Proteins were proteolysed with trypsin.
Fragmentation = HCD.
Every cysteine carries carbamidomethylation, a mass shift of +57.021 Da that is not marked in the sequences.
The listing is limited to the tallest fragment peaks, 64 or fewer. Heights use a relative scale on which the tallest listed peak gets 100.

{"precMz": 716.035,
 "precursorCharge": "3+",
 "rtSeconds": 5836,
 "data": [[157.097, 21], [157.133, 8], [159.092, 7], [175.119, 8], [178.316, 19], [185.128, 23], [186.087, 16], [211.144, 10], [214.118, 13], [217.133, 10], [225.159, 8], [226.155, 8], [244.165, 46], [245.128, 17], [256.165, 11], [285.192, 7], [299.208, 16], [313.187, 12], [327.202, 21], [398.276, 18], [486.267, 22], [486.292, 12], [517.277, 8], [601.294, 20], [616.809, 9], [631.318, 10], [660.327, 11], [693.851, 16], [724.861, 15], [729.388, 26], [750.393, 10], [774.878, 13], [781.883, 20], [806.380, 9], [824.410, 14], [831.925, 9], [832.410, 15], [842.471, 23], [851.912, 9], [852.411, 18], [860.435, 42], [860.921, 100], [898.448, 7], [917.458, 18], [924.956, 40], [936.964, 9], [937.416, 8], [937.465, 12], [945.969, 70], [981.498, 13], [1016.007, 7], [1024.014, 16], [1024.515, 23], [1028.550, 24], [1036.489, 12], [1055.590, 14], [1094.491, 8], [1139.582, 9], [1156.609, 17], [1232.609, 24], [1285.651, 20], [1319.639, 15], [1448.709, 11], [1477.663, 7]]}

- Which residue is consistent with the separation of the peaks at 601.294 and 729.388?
  The gap equals 128.094 and corresponds to lysine (K), which has a residue mass of 128.095.

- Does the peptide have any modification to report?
  No, there is none to report.

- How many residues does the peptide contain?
  Peptide length = 19 residues.

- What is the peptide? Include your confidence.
  VGVGLGTNYEQWLKDNQPK 99%

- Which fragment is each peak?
  244.165: y2 | 486.267: y4 | 601.294: y5 | 729.388: y6 | 842.471: y7 | 1028.550: y8 | 1156.609: y9 | 1285.651: y10 | 1448.709: y11 | 724.861: y11²⁺ | 781.883: y12²⁺ | 832.410: y13²⁺ | 860.921: y14²⁺ | 917.458: y15²⁺ | 945.969: y16²⁺ | 1024.014: y18²⁺ | 157.097: b2 | 256.165: b3 | 313.187: b4 | 226.155: y2-H2O | 1139.582: y9-NH3 | 851.912: y14-H2O²⁺ | 852.411: y14-NH3²⁺ | 936.964: y16-H2O²⁺ | 937.465: y16-NH3²⁺ | 285.192: a4 | 214.118: int. GVG | 327.202: int. GVGL | 159.092: imm. W | 1024.515: y18²⁺ M+1

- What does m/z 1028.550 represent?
  Identity of m/z 1028.550: y8 - the last 8 residues (WLKDNQPK), charge 1+.

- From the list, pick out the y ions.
  y2, y4, y5, y6, y7, y8, y9, y10, y11, y12, y13, y14, y15, y16 and y18.